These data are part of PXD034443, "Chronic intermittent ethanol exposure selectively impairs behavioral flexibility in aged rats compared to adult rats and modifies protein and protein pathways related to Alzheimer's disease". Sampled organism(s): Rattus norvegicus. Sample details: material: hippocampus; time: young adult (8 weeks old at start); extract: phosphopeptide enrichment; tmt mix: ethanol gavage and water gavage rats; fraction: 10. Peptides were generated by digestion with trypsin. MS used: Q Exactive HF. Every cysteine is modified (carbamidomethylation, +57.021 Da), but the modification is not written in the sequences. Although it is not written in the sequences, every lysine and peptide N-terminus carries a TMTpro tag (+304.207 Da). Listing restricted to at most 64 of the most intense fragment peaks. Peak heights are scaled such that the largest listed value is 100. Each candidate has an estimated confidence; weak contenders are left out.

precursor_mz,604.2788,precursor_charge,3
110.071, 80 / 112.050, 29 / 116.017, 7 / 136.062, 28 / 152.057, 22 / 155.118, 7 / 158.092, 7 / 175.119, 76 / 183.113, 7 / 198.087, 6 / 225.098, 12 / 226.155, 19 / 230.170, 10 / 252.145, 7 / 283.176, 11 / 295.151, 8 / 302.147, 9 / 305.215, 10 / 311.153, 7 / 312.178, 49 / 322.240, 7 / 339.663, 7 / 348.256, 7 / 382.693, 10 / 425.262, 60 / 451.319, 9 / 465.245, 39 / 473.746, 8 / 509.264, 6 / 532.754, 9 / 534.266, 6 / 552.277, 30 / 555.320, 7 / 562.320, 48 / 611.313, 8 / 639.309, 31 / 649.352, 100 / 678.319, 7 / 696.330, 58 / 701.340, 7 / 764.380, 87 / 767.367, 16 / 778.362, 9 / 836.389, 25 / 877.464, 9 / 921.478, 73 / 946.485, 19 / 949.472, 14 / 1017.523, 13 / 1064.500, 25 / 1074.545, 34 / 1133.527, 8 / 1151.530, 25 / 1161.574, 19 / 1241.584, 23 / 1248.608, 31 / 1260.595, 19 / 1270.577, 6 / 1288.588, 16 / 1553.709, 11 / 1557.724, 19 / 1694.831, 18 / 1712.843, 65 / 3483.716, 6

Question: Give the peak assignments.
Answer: 110.071 [imm. H], 158.092 [y1-NH3], 175.119 [y1], 225.098 [SH internal], 295.151 [y2-NH3], 305.215 [cleaved tag], 312.178 [y2], 382.693 [y6^2+], 425.262 [y3], 465.245 [b1], 473.746 [y8-H3PO4^2+], 509.264 [y9-H3PO4^2+], 534.266 [b2-H2O], 552.277 [b2], 562.320 [y4], 611.313 [a3], 639.309 [b3], 649.352 [y5], 678.319 [b4-H2O], 696.330 [b4], 701.340 [b11-H3PO4^2+], 764.380 [y6], 767.367 [b5], 836.389 [b6-H3PO4], 877.464 [y7], 946.485 [y8-H3PO4], 949.472 [b7-H3PO4], 1017.523 [y9-H3PO4], 1064.500 [b8-H3PO4], 1074.545 [y10-H3PO4], 1151.530 [b9-H3PO4], 1161.574 [y11-H3PO4], 1248.608 [y12-H3PO4], 1288.588 [b10-H3PO4]

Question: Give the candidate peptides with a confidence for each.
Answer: CSSGAS(ph)LDSHLHR
Confidence: 99%

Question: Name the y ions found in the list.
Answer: y1, y2, y3, y4, y5, y6 and y7.

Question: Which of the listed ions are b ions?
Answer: b1, b2, b3, b4 and b5.

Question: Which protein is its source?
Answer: Small G protein signaling modulator 1 (Sgsm1, A0A8I6A6E1), residues 683 to 695; the same sequence is also encoded elsewhere (other genes: 1).